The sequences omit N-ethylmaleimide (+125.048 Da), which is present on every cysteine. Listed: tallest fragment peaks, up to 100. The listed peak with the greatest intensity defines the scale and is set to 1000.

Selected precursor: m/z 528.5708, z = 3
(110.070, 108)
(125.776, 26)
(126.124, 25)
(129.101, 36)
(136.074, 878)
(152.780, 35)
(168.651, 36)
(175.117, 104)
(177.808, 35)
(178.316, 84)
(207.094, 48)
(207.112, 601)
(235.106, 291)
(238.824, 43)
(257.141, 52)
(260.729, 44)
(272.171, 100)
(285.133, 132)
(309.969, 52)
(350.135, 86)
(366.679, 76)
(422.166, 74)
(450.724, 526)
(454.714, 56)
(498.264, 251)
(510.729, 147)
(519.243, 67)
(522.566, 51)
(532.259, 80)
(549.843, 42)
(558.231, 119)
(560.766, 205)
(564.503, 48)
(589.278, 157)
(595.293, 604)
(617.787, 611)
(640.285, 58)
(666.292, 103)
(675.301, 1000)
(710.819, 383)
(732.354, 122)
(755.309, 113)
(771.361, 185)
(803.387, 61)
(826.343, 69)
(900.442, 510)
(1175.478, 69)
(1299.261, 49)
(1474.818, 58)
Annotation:
  175.117 y1
  595.293 y5
  732.354 y6
  366.679 y6^2
  803.387 y7
  900.442 y8
  450.724 y8^2
  532.259 y9^2
  560.766 y10^2
  589.278 y11^2
  617.787 y12^2
  675.301 y13^2
  710.819 y14^2
  235.106 b2
  350.135 b3
  666.292 y13-H2O^2
  207.112 a2
  522.566 precursor-H2O^3
  110.070 imm H
  136.074 imm Y
Peptide: YADGGGYPAHPHADR
Assignment confidence: 99%
Modifications: none
Calculated monoisotopic mass: 1582.6913 Da
Error: -0.5 ppm
Explained intensity: 75%
Bond coverage: 11 of 14
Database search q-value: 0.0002
Order not shown by the fragments: P11-D14

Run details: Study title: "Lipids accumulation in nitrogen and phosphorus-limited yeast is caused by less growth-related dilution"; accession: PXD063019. The study's record names Yarrowia lipolytica and Rhodotorula toruloides. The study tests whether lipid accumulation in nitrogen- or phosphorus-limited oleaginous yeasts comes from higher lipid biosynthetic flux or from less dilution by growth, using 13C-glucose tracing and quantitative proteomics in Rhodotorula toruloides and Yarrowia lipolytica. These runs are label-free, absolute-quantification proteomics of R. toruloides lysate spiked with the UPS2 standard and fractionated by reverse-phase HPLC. Experimental condition: strain: IFO0880; material: cells; method: label-free data-dependent acquisition, Orbitrap Fusion Lumos. Enzymatic digestion was performed using trypsin. Note that fragmentation was by HCD.